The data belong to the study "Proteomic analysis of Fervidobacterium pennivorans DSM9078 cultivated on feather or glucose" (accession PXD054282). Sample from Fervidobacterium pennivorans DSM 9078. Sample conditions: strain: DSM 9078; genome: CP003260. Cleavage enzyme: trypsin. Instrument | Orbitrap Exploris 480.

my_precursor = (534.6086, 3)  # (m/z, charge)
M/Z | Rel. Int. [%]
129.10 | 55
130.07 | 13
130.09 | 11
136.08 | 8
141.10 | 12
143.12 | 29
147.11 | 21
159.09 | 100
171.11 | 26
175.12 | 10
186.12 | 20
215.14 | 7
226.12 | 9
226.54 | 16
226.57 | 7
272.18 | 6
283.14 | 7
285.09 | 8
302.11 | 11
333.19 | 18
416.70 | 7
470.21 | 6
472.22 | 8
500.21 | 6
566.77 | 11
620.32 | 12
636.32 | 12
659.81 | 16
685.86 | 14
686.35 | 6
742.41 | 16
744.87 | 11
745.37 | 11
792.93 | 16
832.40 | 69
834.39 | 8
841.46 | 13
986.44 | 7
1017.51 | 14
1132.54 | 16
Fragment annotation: y1 at 147.11, y2 at 333.19, y4 at 620.32, y6 at 832.40, y6++ at 416.70, y8 at 1017.51, y9 at 1132.54, y9++ at 566.77, y10++ at 659.81, y12++ at 744.87, b2 at 171.11, y1-H2O at 129.10, y1-NH3 at 130.09, a2 at 143.12, int. GK at 186.12, int. WD at 302.11, int. GLWD at 472.22, int. PDTW at 500.21, imm(W) at 159.09, y12++ isotope at 745.37
Match: IGLWDGKPDTWWK (50%) / LGLWDGKPDTWWK (50%)
Precursor neutral mass: 1600.804 Da